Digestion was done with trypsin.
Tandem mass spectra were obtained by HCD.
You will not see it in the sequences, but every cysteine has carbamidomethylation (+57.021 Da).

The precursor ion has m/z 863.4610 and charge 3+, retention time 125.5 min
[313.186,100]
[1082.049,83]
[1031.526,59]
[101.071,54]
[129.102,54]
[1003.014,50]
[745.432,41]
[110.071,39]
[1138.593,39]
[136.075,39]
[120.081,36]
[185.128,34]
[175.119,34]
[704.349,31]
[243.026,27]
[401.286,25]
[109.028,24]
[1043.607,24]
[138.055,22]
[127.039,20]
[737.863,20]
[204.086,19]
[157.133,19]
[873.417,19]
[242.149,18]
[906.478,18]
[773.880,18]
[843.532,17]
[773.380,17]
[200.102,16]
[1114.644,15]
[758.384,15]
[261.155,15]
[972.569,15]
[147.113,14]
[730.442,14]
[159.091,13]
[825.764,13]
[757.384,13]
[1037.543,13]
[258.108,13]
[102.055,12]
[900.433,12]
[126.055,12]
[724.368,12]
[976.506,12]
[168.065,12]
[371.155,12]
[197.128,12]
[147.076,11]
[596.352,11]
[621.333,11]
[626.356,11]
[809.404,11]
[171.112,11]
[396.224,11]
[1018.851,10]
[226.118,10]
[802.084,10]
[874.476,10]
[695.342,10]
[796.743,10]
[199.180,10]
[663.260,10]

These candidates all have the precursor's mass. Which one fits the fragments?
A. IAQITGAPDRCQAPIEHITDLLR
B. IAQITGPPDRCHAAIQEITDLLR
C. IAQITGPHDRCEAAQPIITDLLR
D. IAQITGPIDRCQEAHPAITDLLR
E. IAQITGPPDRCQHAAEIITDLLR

E, which is IAQITGPPDRCQHAAEIITDLLR. Matched ions (b and y): 9 for A, 9 for B, 11 for C, 9 for D and 17 for E.

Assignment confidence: secure
Explained peaks: 101.071 is imm Q | 102.055 is imm E | 110.071 is imm H | 157.133 is a(2) | 175.119 is y(1) | 185.128 is b(2) | 200.102 is AQ internal | 242.149 is QI internal | 313.186 is b(3) | 401.286 is y(3) | 626.356 is y(11)²⁺ | 730.442 is y(6) | 737.863 is b(13)²⁺ | 773.380 is b(14)²⁺ | 773.880 is b(14)²⁺ M+1 | 802.084 is y(21)³⁺ | 825.764 is y(22)³⁺ | 843.532 is y(7) | 873.417 is b(16)²⁺ | 972.569 is y(8) | 1003.014 is y(17)²⁺ | 1031.526 is y(18)²⁺ | 1043.607 is y(9) | 1082.049 is y(19)²⁺ | 1114.644 is y(10) | 1138.593 is y(20)²⁺